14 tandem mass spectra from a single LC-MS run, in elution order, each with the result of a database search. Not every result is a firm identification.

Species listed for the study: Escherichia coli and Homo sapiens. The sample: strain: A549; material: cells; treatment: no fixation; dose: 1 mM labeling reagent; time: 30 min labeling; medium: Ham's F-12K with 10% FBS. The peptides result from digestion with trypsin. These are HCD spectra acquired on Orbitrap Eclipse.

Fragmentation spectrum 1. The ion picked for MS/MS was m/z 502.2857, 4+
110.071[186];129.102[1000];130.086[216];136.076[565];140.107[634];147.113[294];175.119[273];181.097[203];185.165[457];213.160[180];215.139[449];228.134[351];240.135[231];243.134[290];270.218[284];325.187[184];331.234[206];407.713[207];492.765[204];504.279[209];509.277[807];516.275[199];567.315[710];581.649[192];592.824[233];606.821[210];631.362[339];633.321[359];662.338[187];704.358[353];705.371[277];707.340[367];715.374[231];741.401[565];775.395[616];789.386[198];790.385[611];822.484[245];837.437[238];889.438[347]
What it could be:
1. RAVSREDSVK(prop)PGAHLTVK (tentative, 40%)
2. anything else (tentative, 60%)
Marked peaks:
m/z 147.113: y1
m/z 822.484: y8
m/z 407.713: b7++
m/z 592.824: b10++
m/z 516.275: b14+++
m/z 129.102: y1-H2O
m/z 130.086: y1-NH3
m/z 110.071: imm(H)

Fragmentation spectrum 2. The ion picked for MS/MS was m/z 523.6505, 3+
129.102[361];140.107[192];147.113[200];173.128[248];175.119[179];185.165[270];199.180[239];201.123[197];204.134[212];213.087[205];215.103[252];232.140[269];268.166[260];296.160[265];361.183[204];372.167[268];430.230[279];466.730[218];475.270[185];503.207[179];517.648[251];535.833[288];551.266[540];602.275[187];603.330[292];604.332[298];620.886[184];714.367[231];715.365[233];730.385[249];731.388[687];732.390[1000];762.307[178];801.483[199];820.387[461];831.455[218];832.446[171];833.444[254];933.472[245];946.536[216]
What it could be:
1. QTVAVGVIKNVEK(prop)K (doubtful, 25%)
2. QTVAVGVIK(prop)NVEKK (doubtful, 15%)
3. anything else (tentative, 60%)
The doubt is over which residue is modified.
Marked peaks, assuming the first:
m/z 147.113: y1
m/z 801.483: y6
m/z 535.833: y9++
m/z 620.886: y11++
m/z 129.102: y1-H2O
m/z 213.087: b2-NH3
m/z 517.648: parent-H2O+++

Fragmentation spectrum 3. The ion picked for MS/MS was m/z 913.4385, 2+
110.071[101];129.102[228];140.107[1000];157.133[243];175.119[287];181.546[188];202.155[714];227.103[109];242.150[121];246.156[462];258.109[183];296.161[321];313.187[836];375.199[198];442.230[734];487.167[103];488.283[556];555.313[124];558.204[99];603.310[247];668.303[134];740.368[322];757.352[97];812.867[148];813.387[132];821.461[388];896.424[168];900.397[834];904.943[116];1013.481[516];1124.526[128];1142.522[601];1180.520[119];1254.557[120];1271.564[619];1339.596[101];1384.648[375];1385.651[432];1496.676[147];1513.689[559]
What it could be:
1. K(prop)QELEEIC(cam)HDLEAR (fairly confident, 85%)
2. anything else (doubtful, 15%)
Bonds covered: 12 of 13
Protein: Myosin-9 (MYH9, P35579)
Species: Homo sapiens
Order taken from the database: K1-Q2
Marked peaks:
m/z 175.119: y1
m/z 246.156: y2
m/z 375.199: y3
m/z 488.283: y4
m/z 603.310: y5
m/z 740.368: y6
m/z 900.397: y7
m/z 1013.481: y8
m/z 1142.522: y9
m/z 1271.564: y10
m/z 1384.648: y11
m/z 1513.689: y12
m/z 757.352: y12++
m/z 313.187: b2
m/z 442.230: b3
m/z 555.313: b4
m/z 1496.676: y12-NH3
m/z 812.867: y13-NH3++
m/z 296.161: b2-NH3
m/z 157.133: a1
m/z 258.109: int(QE)
m/z 110.071: imm(H)
m/z 1385.651: y11 M+1

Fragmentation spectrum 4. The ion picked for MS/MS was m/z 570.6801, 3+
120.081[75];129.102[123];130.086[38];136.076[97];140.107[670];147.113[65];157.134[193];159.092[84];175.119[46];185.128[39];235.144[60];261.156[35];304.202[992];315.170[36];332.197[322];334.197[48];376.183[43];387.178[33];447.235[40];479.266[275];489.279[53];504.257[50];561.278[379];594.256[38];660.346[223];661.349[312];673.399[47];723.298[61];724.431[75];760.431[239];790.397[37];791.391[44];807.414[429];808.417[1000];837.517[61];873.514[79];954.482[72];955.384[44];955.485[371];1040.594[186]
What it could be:
1. KVPVSVNLLSK(prop)NLSR (tentative, 40%)
2. anything else (tentative, 60%)
Marked peaks:
m/z 175.119: y1
m/z 489.279: y4
m/z 673.399: y5
m/z 760.431: y6
m/z 873.514: y7
m/z 724.431: b7
m/z 837.517: b8

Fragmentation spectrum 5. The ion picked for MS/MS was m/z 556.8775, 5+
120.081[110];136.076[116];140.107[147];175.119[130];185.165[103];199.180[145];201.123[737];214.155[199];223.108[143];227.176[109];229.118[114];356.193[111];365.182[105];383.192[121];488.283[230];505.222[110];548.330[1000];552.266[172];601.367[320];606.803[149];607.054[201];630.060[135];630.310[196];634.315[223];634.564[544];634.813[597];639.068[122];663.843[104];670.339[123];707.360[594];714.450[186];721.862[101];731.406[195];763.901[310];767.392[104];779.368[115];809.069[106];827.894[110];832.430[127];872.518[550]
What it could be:
1. DLQSSDRLSN(deam)HISSLFREDQIYR (leaning, 70%)
2. DLQ(deam)SSDRLSNHISSLFREDQIYR (doubtful, 20%)
Protein: Glucose-6-phosphate 1-dehydrogenase (G6PD, P11413)
Species: Homo sapiens
Marked peaks, assuming the first:
m/z 175.119: y1
m/z 663.843: y10++
m/z 707.360: y11++
m/z 763.901: y12++
m/z 832.430: y13++
m/z 229.118: b2
m/z 201.123: a2
m/z 120.081: imm(F)
m/z 136.076: imm(Y)

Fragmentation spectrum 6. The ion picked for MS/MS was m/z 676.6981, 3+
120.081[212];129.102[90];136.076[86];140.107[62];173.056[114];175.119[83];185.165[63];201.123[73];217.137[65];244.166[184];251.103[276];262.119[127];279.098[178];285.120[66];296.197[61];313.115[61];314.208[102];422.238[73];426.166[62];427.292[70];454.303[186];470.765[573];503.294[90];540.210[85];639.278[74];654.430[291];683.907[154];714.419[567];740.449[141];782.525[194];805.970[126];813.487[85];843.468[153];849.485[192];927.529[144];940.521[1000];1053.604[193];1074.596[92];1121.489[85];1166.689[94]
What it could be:
1. GN(deam)GTSMISLIIPPKDQISR (confident, 98%)
Bonds covered: 11 of 18
Protein: Eukaryotic peptide chain release factor subunit 1 (ETF1, P62495)
Species: Homo sapiens
Order taken from the database: G1-N2, G3-T4, S8-L9, P13-D15, Q16-S18
Marked peaks:
m/z 175.119: y1
m/z 503.294: y4
m/z 843.468: y7
m/z 422.238: y7++
m/z 940.521: y8
m/z 470.765: y8++
m/z 1053.604: y9
m/z 1166.689: y10
m/z 683.907: y12++
m/z 740.449: y13++
m/z 805.970: y14++
m/z 849.485: y15++
m/z 173.056: b2
m/z 313.115: b4-H2O
m/z 201.123: int(IS)
m/z 296.197: int(ISL-H2O)
m/z 314.208: int(ISL)
m/z 427.292: int(ISLI)

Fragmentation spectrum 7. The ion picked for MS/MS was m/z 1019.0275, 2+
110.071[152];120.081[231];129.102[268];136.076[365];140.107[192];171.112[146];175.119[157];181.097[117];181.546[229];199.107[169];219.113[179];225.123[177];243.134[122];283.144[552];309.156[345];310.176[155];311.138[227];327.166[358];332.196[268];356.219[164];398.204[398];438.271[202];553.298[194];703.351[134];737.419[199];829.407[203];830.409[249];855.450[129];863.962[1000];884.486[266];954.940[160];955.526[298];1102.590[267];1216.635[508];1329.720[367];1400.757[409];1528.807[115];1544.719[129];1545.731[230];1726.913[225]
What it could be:
1. YFPTQALNFAFK(prop)DKYK (fairly confident, 90%)
Bonds covered: 12 of 15
Order taken from the database: Y1-F2, P3-T4, Y15-K16
Marked peaks:
m/z 310.176: y2
m/z 438.271: y3
m/z 553.298: y4
m/z 737.419: y5
m/z 884.486: y6
m/z 955.526: y7
m/z 1102.590: y8
m/z 1216.635: y9
m/z 1329.720: y10
m/z 1400.757: y11
m/z 1528.807: y12
m/z 1726.913: y14
m/z 863.962: y14++
m/z 311.138: b2
m/z 129.102: y1-H2O
m/z 283.144: a2
m/z 171.112: int(PT-CO)
m/z 181.097: int(PT-H2O)
m/z 199.107: int(PT)
m/z 219.113: int(FA)
m/z 309.156: int(PTQ-H2O)
m/z 327.166: int(PTQ)
m/z 332.196: int(FK(prop))
m/z 398.204: int(PTQA)
m/z 120.081: imm(F)
m/z 136.076: imm(Y)

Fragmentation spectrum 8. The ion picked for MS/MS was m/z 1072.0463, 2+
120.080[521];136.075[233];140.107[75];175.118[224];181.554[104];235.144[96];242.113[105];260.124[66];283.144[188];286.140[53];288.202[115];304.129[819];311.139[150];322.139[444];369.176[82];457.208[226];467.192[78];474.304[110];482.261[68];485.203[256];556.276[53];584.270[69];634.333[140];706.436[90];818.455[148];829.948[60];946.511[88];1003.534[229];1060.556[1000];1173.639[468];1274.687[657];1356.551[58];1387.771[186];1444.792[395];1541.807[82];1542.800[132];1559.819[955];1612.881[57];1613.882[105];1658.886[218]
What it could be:
1. SSFYVN(deam)GLTLGGQK(prop)C(cam)SVIR (fairly confident, 90%)
Bonds covered: 15 of 18
Protein: Profilin-1 (PFN1, P07737)
Species: Homo sapiens
Order taken from the database: S1-F3, S16-V17
Marked peaks:
m/z 175.118: y1
m/z 288.202: y2
m/z 474.304: y4
m/z 634.333: y5
m/z 818.455: y6
m/z 946.511: y7
m/z 1003.534: y8
m/z 1060.556: y9
m/z 1173.639: y10
m/z 1274.687: y11
m/z 1387.771: y12
m/z 1444.792: y13
m/z 1559.819: y14
m/z 1658.886: y15
m/z 829.948: y15++
m/z 322.139: b3
m/z 485.203: b4
m/z 584.270: b5
m/z 1541.807: y14-H2O
m/z 1542.800: y14-NH3
m/z 304.129: b3-H2O
m/z 467.192: b4-H2O
m/z 457.208: a4
m/z 556.276: a5
m/z 283.144: int(FY-CO)
m/z 286.140: int(N(deam)GL)
m/z 311.139: int(FY)
m/z 120.080: imm(F)
m/z 136.075: imm(Y)

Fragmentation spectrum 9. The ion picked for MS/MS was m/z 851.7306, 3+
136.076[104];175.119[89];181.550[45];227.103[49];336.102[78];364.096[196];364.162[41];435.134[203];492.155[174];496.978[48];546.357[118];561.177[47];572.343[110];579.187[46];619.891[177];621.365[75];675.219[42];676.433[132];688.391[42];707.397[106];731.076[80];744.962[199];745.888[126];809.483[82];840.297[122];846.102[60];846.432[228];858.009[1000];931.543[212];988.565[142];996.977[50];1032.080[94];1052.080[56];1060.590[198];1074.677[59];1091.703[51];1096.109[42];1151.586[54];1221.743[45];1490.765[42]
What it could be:
1. SMQDVVEDFKNK(prop)YEDEINHR isolated at M+1 (doubtful, 15%)
2. SMQDVVEDFK(prop)NKYEDEINHR isolated at M+1 (doubtful, 15%)
3. anything else (leaning, 70%)
The doubt is over which residue is modified.
Marked peaks, assuming the first:
m/z 175.119: y1
m/z 136.076: imm(Y)

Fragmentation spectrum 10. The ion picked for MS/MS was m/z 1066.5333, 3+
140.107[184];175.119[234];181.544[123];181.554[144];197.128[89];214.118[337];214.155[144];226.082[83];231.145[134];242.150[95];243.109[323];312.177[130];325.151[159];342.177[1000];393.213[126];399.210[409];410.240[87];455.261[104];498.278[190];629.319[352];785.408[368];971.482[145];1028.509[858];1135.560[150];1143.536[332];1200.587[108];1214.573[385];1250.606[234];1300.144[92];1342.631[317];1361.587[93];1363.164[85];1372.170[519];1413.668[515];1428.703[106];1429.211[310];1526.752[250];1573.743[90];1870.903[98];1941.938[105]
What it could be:
1. VNQIGSVTESLQAC(cam)K(cam)LAQANGWGVMVSHR (leaning, 65%)
2. anything else (doubtful, 35%)
Marked peaks:
m/z 175.119: y1
m/z 312.177: y2
m/z 399.210: y3
m/z 498.278: y4
m/z 629.319: y5
m/z 785.408: y7
m/z 971.482: y8
m/z 1028.509: y9
m/z 1870.903: y16
m/z 1941.938: y17
m/z 1135.560: y20++
m/z 1250.606: y22++
m/z 1300.144: y23++
m/z 1372.170: y25++
m/z 1428.703: y26++
m/z 214.118: b2
m/z 342.177: b3
m/z 455.261: b4
m/z 1363.164: y25-H2O++
m/z 325.151: b3-NH3
m/z 214.155: int(QI-CO)
m/z 242.150: int(QI)
m/z 243.109: int(NQ)
m/z 1429.211: y26++ M+1

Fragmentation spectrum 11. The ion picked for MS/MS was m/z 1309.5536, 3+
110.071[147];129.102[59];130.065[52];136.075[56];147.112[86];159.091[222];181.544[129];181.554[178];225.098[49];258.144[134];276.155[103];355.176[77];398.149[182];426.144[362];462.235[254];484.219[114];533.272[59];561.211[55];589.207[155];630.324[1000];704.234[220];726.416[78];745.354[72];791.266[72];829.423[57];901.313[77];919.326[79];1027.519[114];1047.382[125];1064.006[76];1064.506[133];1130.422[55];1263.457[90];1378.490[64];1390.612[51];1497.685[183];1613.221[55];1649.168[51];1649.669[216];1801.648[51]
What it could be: unassigned

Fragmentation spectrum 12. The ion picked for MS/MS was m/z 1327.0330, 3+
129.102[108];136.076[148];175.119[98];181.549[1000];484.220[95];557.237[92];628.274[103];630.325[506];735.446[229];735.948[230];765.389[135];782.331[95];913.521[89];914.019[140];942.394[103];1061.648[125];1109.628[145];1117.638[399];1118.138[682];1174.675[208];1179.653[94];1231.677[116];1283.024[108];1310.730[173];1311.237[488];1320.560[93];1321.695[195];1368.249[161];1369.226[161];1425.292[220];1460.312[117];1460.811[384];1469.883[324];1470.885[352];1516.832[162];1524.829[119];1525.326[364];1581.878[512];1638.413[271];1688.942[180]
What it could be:
1. DGNASGTTLLEALDC(cam)ILPPTRPTDKPLRLPLQ(deam)DVYK (doubtful, 30%)
2. anything else (leaning, 70%)
Marked peaks:
m/z 1470.885: y12
m/z 735.948: y12++
m/z 1118.138: y19++
m/z 1174.675: y20++
m/z 1311.237: y22++
m/z 1425.292: y24++
m/z 1460.811: y25++
m/z 1525.326: y26++
m/z 1581.878: y27++
m/z 1638.413: y28++
m/z 1688.942: y29++
m/z 1231.677: y33+++
m/z 129.102: y1-H2O
m/z 1109.628: y19-NH3++
m/z 1516.832: y26-NH3++
m/z 136.076: imm(Y)

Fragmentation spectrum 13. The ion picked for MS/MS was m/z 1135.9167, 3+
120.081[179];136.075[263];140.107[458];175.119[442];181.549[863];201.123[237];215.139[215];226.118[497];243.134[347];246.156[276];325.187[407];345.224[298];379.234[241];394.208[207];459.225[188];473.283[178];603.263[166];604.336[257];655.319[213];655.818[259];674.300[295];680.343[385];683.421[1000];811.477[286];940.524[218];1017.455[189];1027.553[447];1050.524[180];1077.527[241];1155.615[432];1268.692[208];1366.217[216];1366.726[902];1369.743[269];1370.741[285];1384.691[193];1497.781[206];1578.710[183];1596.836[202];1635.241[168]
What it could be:
1. ESDTGLAPPALWDLAADK(prop)QTLQSEQPLQVAR isolated at M+1 (tentative, 40%)
2. anything else (tentative, 60%)
Marked peaks:
m/z 175.119: y1
m/z 246.156: y2
m/z 345.224: y3
m/z 473.283: y4
m/z 683.421: y6
m/z 811.477: y7
m/z 940.524: y8
m/z 1027.553: y9
m/z 1155.615: y10
m/z 1268.692: y11
m/z 1369.743: y12
m/z 1366.217: y24++
m/z 603.263: b6
m/z 674.300: b7
m/z 379.234: int(LAPP)
m/z 680.343: int(PPALWD)
m/z 1366.726: y24++ M+1
m/z 1370.741: y12 M+1

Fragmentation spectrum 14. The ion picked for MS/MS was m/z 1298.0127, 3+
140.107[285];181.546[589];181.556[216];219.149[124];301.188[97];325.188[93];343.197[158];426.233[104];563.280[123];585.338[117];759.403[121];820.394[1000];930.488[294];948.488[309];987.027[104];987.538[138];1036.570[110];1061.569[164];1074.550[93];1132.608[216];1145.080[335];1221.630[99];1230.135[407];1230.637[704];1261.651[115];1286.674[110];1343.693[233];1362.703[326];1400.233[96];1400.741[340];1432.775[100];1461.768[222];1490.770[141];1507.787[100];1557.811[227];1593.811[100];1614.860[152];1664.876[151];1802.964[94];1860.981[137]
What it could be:
1. GYTGK(prop)TITDVINIGIGGSDLGPLMVTEALKPYSSGGPR isolated at M+1 (tentative, 40%)
2. anything else (tentative, 60%)
Marked peaks:
m/z 820.394: y8
m/z 948.488: y9
m/z 1061.569: y10
m/z 1132.608: y11
m/z 1261.651: y12
m/z 1362.703: y13
m/z 1461.768: y14
m/z 930.488: y18++
m/z 987.027: y19++
m/z 1145.080: y23++
m/z 1230.135: y25++
m/z 1286.674: y26++
m/z 1343.693: y27++
m/z 1400.233: y28++
m/z 1557.811: y31++
m/z 1664.876: y33++
m/z 563.280: b5
m/z 1432.775: b13
m/z 1221.630: y25-NH3++
m/z 759.403: b7-H2O
m/z 1074.550: b10-H2O
m/z 325.188: int(TGK(prop)-H2O)
m/z 343.197: int(TGK(prop))
m/z 987.538: y19++ M+1
m/z 1230.637: y25++ M+1
m/z 1400.741: y28++ M+1